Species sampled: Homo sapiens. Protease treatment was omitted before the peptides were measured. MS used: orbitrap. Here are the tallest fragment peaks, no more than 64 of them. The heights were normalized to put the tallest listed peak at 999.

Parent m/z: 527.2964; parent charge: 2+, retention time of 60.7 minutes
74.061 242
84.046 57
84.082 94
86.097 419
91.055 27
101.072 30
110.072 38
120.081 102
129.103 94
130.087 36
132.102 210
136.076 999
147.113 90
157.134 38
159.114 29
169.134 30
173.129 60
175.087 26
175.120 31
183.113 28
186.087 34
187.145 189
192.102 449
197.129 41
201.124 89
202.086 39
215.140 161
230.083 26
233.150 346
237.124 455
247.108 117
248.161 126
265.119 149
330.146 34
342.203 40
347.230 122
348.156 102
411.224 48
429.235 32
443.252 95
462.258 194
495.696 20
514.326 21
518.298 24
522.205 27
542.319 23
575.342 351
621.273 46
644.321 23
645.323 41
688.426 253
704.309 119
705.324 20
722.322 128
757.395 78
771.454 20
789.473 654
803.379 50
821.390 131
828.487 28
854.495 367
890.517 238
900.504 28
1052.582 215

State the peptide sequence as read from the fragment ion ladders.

The precursor ion at m/z 527.2964 carries charge 2+, so its neutral mass is 1052.578 Da.

y-ion ladder, read starting at the C-terminus, from H2O plus a proton (19.018):
y1 147.113: +128.095 = K
y2 248.161: +101.048 = T
y3 347.230: +99.069 = V
y4 462.258: +115.028 = D
y5 575.342: +113.084 = L/I
y6 688.426: +113.084 = L/I
y7 789.473: +101.047 = T
y8 890.517: +101.044 = T
Gap from the last y ion to MH+: 163.07 = Y

Sequence matched: YTTLIDVTK (theoretical mass 1052.575 Da). Note that the steps do not separate L from I.

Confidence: 0.99
Peaks accounted for:
- imm. Y, 136.076
- y7, 789.473
- a2, 237.124
- imm. L/I, 86.097
- y5, 575.342
- y6, 688.426
- imm. T, 74.061
- y8, 890.517
- y4, 462.258
- int. TL-CO, 187.145
- int. TL, 215.140
- b2, 265.119
- y2, 248.161
- y3, 347.230
- b2-H2O, 247.108
- b3-H2O, 348.156
- int. TLID, 443.252
- imm. K-NH3, 84.082
- y1-H2O, 129.103
- y1, 147.113
- int. VT, 201.124
- int. VT-CO, 173.129
- int. TL-H2O, 197.129
- int. LID, 342.203
- y1-NH3, 130.087
- int. IDVT, 429.235
- int. VT-H2O, 183.113